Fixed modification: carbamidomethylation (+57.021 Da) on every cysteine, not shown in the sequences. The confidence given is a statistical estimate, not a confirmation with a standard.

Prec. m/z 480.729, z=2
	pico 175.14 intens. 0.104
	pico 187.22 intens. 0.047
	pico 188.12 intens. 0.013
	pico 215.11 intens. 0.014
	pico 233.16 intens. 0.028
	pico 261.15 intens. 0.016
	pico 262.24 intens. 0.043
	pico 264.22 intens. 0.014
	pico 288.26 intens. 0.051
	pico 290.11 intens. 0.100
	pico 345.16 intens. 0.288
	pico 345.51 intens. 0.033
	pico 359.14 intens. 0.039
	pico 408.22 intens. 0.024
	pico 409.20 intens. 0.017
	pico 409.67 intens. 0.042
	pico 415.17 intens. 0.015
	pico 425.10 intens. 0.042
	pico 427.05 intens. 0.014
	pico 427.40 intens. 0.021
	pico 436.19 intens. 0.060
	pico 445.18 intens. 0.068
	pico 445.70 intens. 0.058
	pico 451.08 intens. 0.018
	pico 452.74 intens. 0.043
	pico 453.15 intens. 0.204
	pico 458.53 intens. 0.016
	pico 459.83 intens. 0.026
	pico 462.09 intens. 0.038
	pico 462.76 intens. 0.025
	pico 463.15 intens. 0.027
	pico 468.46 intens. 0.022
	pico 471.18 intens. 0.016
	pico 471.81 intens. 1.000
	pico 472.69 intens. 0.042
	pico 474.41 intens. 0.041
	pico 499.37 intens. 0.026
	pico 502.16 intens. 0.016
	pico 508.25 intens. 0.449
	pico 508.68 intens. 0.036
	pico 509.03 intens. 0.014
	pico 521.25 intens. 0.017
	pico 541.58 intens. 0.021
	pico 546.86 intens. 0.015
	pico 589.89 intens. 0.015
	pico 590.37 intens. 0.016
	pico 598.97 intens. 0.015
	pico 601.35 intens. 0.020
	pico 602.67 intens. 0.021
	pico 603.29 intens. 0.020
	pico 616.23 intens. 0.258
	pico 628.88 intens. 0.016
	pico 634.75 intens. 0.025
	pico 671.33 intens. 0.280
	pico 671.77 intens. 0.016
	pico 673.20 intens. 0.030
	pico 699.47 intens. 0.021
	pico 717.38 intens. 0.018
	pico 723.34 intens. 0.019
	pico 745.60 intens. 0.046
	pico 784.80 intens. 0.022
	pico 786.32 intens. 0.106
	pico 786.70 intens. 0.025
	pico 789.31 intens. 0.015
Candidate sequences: {"(+27.99)-NFYYGIR": "90%"}
Modifications: formylation on the N-terminus; Calculated mass: 959.4501 Da; Matched intensity: 71%; Bonds covered: 6 of 6; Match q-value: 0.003; From protein: Transketolase (AB1Y20_001619, A0AB34K965); Position in protein: 444-450
Fragment annotation: 175.14 y1, 288.26 y2, 290.11 b2, 345.16 y3, 409.67 y6++, 425.10 a3, 436.19 b3-NH3, 453.15 b3, 471.81 prec-H2O++, 508.25 y4, 616.23 b4, 671.33 y5, 673.20 b5, 786.32 b6

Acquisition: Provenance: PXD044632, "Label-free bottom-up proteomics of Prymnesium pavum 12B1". Biological source: Prymnesium parvum. The enzyme used for digestion was trypsin. Instrument: Orbitrap Fusion; fragmentation: CID. MS2 resolution: low (0.5 m/z tolerance).